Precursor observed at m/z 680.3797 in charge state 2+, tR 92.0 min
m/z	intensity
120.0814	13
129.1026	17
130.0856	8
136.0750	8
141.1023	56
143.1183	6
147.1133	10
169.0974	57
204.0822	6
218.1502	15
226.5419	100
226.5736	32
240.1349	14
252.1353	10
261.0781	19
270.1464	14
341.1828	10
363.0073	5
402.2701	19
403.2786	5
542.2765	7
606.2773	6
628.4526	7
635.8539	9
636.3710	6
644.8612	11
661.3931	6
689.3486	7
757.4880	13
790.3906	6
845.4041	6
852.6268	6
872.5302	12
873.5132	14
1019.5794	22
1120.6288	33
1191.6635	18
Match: APATFDELIALAK
How sure: 99%
Elemental formula: C63H102N14O19; Mass error: +0.2 ppm; Bond coverage: 9 of 12; Neutral mass: 1358.745 Da; Order not fixed by the main ion series: F5-D6, E7-L8, A10-L11
Annotation: immonium F 120.08, y1-H2O 129.10, y1-NH3 130.09, a2 141.10, y1 147.11, b2 169.10, y2 218.15, b3 240.13, int. PAT-H2O 252.14, int. PAT 270.15, b4 341.18, y4 402.27, y12-H2O^2 635.85, y12^2 644.86, y7 757.49, b8 845.40, y9 1019.58, y10 1120.63, y11 1191.66

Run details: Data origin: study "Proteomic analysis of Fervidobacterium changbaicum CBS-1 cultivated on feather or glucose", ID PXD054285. Sample from Fervidobacterium changbaicum. Proteolysis was carried out with trypsin. What were the spectra measured on? Orbitrap Exploris 480.